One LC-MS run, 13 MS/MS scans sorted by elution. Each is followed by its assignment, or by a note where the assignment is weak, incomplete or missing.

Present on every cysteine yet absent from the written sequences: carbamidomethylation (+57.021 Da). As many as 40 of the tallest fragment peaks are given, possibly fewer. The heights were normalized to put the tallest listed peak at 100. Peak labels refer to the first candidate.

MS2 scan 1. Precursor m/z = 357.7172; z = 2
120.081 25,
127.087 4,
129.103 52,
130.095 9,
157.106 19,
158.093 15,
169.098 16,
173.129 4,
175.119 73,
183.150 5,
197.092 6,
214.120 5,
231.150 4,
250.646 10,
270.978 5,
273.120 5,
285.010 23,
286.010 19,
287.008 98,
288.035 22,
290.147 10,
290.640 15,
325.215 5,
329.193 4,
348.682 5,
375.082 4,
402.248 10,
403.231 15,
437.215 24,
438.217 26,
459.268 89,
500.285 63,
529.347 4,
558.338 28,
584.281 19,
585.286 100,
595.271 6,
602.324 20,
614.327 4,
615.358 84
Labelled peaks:
| m/z | ion |
|---|---|
| 175.119 | y1 |
| 402.248 | y4 |
| 459.268 | y5 |
| 558.338 | y6 |
| 615.358 | y7 |
| 158.093 | y1-NH3 |
| 129.103 | a2 |
| 214.120 | int GVG |
Candidates:
* VGVGGGLR - 0.95
Chemical formula: C30H55N11O9 | Theoretical neutral mass: 713.4184 Da | Protein match: Bacterial surface antigen (D15) domain-containing protein (BruAb1_0048, Q57FW8) | Observed mass: 713.420 Da | Stretches of unproven order: G5-L7

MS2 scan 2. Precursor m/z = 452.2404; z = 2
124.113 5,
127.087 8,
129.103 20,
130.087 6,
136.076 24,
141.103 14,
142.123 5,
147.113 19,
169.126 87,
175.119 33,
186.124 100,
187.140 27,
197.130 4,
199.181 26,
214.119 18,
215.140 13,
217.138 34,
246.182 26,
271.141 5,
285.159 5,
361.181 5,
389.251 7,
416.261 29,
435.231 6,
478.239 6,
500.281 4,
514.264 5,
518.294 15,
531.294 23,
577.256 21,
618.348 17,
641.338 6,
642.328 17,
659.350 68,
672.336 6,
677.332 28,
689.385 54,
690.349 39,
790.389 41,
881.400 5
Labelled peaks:
| m/z | ion |
|---|---|
| 175.119 | y1 |
| 416.261 | y3 |
| 531.294 | y4 |
| 659.350 | y5 |
| 790.389 | y6 |
| 514.264 | y4-NH3 |
| 641.338 | y5-H2O |
| 642.328 | y5-NH3 |
| 217.138 | a2 |
Candidates:
* LMQDLQR - 0.95
Chemical formula: C37H66N12O12S | Theoretical neutral mass: 902.4644 Da | Protein match: pyridoxal kinase (BruAb1_1809, Q57B60) | Observed mass: 902.466 Da | Stretches of unproven order: L5-Q6

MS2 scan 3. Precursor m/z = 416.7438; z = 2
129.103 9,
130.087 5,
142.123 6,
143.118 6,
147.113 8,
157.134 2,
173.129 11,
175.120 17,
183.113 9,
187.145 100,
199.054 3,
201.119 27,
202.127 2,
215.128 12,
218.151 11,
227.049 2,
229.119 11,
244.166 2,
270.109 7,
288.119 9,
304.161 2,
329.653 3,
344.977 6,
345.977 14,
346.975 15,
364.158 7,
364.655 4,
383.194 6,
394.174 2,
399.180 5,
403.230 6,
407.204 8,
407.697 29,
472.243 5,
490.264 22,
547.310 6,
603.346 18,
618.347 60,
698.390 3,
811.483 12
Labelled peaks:
| m/z | ion |
|---|---|
| 147.113 | y1 |
| 218.151 | y2 |
| 547.310 | y5 |
| 618.347 | y6 |
| 129.103 | y1-H2O |
| 130.087 | y1-NH3 |
| 201.119 | y2-NH3 |
| 187.145 | a2 |
| 270.109 | int AES-H2O |
| 288.119 | int AES |
Candidates:
* TIAESLAK - 0.70
Observed mass: 831.473 Da

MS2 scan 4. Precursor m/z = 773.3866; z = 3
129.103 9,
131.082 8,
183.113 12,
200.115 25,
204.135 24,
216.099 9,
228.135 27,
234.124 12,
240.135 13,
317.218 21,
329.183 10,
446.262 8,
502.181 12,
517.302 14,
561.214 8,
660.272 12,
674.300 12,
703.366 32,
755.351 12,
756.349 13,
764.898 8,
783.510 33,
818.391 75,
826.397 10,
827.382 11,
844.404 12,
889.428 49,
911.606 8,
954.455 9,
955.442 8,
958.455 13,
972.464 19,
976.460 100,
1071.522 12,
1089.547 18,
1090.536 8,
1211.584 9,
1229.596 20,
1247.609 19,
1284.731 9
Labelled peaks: none made
Candidates: unknown
Observed mass: 2317.138 Da

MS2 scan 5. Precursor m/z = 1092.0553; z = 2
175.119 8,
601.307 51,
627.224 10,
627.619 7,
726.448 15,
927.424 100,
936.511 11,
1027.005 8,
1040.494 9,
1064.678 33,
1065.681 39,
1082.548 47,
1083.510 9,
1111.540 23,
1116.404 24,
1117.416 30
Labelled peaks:
| m/z | ion |
|---|---|
| 175.119 | y1 |
| 601.307 | y6 |
| 927.424 | y9 |
| 1040.494 | y10 |
| 1111.540 | y11 |
Candidates:
* TIAELADGSTIAIPNDPTNGGR - 0.60
Observed mass: 2182.096 Da

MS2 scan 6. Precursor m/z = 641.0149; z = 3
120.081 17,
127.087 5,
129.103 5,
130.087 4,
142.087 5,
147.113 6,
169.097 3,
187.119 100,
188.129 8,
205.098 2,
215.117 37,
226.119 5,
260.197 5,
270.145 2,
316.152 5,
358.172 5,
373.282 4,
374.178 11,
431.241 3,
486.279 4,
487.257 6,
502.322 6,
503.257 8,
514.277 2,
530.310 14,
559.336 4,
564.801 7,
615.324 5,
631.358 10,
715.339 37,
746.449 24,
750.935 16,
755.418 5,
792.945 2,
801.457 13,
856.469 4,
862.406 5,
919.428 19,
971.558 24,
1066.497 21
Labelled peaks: none made
Candidates: none found
Observed mass: 1920.023 Da

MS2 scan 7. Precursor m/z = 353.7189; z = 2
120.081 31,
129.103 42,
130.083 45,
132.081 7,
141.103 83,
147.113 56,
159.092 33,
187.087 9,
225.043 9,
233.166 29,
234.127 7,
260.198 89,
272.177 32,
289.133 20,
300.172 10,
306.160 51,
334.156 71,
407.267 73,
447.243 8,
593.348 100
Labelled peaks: none made
Candidates: no confident match
Observed mass: 705.423 Da

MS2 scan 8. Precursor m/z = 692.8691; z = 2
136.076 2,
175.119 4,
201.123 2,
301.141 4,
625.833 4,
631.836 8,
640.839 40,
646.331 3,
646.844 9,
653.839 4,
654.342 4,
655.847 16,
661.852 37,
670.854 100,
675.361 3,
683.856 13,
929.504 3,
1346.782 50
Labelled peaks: none made
Candidates: unidentified
Observed mass: 1383.724 Da

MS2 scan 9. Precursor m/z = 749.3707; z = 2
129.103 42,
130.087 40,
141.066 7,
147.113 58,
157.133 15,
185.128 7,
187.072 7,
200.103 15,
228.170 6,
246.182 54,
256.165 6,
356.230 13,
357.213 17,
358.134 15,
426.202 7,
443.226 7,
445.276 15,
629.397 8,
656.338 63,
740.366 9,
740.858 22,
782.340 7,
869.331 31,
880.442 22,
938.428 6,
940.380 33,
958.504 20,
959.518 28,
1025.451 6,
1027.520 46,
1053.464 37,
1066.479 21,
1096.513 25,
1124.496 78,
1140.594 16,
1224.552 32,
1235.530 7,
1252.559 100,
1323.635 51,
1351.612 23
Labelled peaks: none made
Candidates: unidentified
Observed mass: 1496.727 Da

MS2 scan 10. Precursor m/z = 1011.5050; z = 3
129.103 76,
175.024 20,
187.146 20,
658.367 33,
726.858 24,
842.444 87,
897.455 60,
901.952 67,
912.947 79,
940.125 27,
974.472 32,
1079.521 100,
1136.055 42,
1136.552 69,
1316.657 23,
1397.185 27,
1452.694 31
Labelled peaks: none made
Candidates: no peptide assigned
Observed mass: 3031.493 Da

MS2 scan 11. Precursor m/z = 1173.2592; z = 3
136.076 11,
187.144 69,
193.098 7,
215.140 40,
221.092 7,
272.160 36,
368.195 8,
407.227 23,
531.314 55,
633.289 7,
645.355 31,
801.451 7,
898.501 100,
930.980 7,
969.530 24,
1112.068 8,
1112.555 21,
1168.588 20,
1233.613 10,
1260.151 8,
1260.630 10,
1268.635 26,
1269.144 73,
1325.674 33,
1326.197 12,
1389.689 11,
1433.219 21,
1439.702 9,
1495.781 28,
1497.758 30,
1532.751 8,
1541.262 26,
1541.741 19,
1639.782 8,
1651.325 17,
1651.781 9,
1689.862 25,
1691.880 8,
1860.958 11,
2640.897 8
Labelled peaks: none made
Candidates: unassigned
Observed mass: 3516.756 Da

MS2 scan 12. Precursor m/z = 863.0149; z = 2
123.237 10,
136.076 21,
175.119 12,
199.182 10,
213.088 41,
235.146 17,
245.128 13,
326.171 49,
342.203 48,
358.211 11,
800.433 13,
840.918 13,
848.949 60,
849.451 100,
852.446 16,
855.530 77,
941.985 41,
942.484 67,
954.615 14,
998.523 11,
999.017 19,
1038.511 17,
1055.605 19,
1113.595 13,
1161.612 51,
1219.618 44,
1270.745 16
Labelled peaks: none made
Candidates: no confident match
Observed mass: 1724.015 Da

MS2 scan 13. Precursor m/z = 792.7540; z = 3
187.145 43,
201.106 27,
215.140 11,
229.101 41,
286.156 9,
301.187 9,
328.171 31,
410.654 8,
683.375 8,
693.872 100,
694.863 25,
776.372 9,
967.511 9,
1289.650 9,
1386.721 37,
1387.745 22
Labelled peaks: none made
Candidates: unknown
Observed mass: 2375.240 Da

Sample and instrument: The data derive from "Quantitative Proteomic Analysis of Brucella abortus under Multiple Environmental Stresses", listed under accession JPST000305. Biological source: Brucella abortus. Brucella abortus was exposed for 3 h to seven single stresses (serum, nutrient starvation, acid/heat/salt/osmotic, peroxide/nitric oxide, oxygen deficiency, iron limitation, polymyxin B) and a combined multi-stress, then compared with a control grown in tryptic soy broth. Label-free proteomics quantified the proteome changes, with two biological and two technical replicates per condition. Cells were washed, sonicated in lysis buffer, then proteins were reduced, alkylated and trypsin-digested in solution. Nano-LC C18, 195 min gradient, Q Exactive HF, data-dependent top-15 HCD, label-free quantification with Proteome Discoverer/SEQUEST. Sample details: strain: 104-M; material: cells. Proteolysis was carried out with trypsin.